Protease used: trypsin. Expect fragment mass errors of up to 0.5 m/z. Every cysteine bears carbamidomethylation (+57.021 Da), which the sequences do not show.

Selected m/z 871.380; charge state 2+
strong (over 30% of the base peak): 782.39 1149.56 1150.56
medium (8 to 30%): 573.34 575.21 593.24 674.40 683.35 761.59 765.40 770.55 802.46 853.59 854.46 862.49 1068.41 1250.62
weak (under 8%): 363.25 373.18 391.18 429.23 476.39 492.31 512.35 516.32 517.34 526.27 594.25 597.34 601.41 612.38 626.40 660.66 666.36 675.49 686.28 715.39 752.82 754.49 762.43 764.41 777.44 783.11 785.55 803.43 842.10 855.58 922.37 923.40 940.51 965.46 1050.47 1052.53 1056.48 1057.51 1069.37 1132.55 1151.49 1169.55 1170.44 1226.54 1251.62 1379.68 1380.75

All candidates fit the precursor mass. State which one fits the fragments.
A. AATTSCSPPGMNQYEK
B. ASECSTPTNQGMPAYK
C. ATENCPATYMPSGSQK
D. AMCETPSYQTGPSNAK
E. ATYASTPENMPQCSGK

Answer D: AMCETPSYQTGPSNAK.

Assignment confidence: very high, 99%
Assignments:
mz,ion
516.32,y5
573.34,y6
674.40,y7
802.46,y8
965.46,y9
1052.53,y10
1149.56,y11
1250.62,y12
1379.68,y13
770.55,y14(2+)
363.25,b3
492.31,b4
593.24,b5
777.44,b7
940.51,b8
1068.41,b9
1169.55,b10
1226.54,b11
1132.55,y11-NH3
761.59,y14-H2O(2+)
575.21,b5-H2O
922.37,b8-H2O
1050.47,b9-H2O
862.49,p-H2O(2+)
594.25,b5 M+1
675.49,y7 M+1
803.43,y8 M+1
923.40,b8-H2O M+1
1069.37,b9 M+1
1150.56,y11 M+1
1170.44,b10 M+1
1251.62,y12 M+1
1380.75,y13 M+1